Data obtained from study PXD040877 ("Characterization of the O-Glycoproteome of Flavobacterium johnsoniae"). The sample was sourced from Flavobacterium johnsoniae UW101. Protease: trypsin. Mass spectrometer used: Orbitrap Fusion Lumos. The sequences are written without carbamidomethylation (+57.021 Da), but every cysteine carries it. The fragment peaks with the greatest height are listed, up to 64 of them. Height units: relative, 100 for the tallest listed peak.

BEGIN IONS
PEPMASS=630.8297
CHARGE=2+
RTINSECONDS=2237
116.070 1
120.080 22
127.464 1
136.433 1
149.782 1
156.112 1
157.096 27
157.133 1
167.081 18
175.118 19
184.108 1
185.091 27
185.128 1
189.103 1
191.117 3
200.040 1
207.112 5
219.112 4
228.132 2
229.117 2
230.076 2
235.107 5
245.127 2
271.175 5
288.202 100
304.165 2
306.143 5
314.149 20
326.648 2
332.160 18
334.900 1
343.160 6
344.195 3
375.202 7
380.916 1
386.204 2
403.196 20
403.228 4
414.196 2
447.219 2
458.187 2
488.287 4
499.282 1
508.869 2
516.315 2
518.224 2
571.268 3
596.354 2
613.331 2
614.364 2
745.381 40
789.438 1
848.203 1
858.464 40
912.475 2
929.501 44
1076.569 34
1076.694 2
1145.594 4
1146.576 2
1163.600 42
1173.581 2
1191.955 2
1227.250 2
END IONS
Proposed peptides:
  PSFAIDNLDIR - 0.99
Mods: none
Formula: C56H89N15O18
Theoretical neutral mass: 1259.6510 Da
Precursor error: -4.9 ppm
Explained intensity: 93%
Bond coverage: 9 of 10
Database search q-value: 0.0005
Taxon: Flavobacterium johnsoniae
Identified fragments: 120.080 -> imm(F); 157.096 -> a2+; 157.133 -> int AI-CO; 167.081 -> b2-H2O+; 175.118 -> y1+; 185.091 -> b2+; 185.128 -> int AI; 191.117 -> int FA-CO; 207.112 -> int SF-CO; 219.112 -> int FA; 228.132 -> int NL; 229.117 -> int ID; 230.076 -> int DN; 235.107 -> int SF; 271.175 -> y2-NH3+; 288.202 -> y2+; 304.165 -> a3+; 306.143 -> int SFA; 314.149 -> b3-H2O+; 332.160 -> b3+; 343.160 -> int IDN; 375.202 -> a4+; 386.204 -> y3-NH3+; 403.196 -> b4+; 403.228 -> y3+; 414.196 -> int AIDN; 447.219 -> int FAID; 458.187 -> int DNLD; 499.282 -> y4-NH3+; 516.315 -> y4+; 613.331 -> y5-NH3+; 745.381 -> y6+; 858.464 -> y7+; 912.475 -> y8-NH3+; 929.501 -> y8+; 1076.569 -> y9+; 1145.594 -> y10-H2O+; 1146.576 -> y10-NH3+; 1163.600 -> y10+